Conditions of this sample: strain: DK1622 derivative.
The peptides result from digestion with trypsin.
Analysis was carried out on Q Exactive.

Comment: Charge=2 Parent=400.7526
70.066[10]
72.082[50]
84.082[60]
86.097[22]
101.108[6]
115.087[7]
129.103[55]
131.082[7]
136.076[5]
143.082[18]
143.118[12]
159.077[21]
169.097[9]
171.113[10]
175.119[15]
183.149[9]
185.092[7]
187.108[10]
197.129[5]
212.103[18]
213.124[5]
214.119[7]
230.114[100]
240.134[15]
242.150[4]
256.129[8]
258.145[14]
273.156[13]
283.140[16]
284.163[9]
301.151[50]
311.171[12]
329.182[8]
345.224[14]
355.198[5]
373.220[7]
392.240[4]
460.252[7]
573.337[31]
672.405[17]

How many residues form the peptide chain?
Peptide length = 7 residues.

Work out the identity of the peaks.
72.082 V immonium
84.082 K-NH3 immonium
86.097 L/I immonium
101.108 a1
175.119 y1
345.224 y3
392.240 precursor-NH3 2+
460.252 y4
573.337 y5
672.405 y6

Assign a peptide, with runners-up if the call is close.
KVLDVAR (confidence 0.99)